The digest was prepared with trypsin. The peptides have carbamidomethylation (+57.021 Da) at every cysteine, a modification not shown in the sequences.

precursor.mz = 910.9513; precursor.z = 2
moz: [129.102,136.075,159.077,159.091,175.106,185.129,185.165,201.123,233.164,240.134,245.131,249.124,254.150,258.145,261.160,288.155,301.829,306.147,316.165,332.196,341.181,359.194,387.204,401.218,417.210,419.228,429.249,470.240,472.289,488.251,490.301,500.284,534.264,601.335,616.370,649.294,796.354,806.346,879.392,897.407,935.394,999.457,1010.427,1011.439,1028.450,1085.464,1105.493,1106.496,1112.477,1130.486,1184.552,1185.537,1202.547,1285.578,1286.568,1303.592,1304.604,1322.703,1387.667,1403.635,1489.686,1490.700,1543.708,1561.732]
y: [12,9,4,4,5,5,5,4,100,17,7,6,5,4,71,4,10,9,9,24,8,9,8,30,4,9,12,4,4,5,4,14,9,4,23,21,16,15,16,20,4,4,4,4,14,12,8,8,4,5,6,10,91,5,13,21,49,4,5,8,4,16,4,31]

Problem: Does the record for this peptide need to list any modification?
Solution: The answer is no.

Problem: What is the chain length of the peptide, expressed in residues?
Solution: Residues: 17.

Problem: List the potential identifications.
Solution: FIASVTPGIEHDFTMGV
Est. probability: 99%

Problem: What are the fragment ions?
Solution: a2 233.164; y11 1202.547; b2 261.160; b4-H2O 401.218; b3 332.196; internal-PGIEHD 649.294; y12 1303.592; internal-ASV-H2O 240.134; y7 806.346; b5-H2O 500.284; b4 419.228; y3 306.147; internal-PGIEH 534.264; y10 iso1 1106.496; y10 1105.493; internal-FT 249.124; y2 175.106; internal-IA 185.129; y12-H2O 1285.578; internal-VT 201.123; internal-AS 159.077; y8 935.394; internal-ASV 258.145; y14 1489.686; b6-H2O 601.335; internal-SVT 288.155

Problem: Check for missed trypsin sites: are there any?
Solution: The peptide contains none.

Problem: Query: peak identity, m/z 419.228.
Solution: Ion: b4. m/z: 419.228. Corresponds to the first 4 residues (FIAS), charge 1+.

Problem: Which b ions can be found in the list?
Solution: b2, b3 and b4.

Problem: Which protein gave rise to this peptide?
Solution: Autophagy-related protein 3 (SMACR_05399, A0A8S8ZMV5), residues 330 to 346.